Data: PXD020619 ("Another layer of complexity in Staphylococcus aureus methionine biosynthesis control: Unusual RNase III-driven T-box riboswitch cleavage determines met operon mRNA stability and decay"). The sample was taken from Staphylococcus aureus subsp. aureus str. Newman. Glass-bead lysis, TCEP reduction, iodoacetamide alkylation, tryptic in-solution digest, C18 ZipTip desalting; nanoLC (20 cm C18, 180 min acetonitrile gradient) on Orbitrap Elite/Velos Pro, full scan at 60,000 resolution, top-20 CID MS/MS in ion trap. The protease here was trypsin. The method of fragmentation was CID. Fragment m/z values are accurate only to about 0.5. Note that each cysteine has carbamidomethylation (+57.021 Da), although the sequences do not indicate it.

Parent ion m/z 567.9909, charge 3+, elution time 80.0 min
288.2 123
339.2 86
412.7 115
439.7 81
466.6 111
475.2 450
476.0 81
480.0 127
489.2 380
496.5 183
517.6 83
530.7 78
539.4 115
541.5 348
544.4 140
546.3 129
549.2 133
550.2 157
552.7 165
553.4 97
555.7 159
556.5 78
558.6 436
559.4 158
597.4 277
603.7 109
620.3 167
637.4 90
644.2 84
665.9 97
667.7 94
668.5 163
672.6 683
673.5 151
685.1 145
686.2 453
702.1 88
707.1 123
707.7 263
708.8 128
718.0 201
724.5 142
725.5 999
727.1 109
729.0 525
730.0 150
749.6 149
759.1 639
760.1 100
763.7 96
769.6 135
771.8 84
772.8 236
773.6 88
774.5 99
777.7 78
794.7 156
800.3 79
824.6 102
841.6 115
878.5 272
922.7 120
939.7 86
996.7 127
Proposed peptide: LK[Label:13C(6)15N(2)]EQLEEVGATVEIK[Label:13C(6)15N(2)] [0.50]; else LK[Label:13C(6)15N(2)]EQLEEVGATVELK[Label:13C(6)15N(2)] [0.50]
The I/L forms fit the peaks equally well.
Fragment assignments under the best match:
489.2	b8++
496.5	y4+
530.7	y14+++
553.4	b10++
597.4	y5+
668.5	y6+
718.0	b13++ or y13-H2O++
725.5	y7+
727.1	y13++
749.6	b6+
774.5	b14++
824.6	y8+
878.5	b7+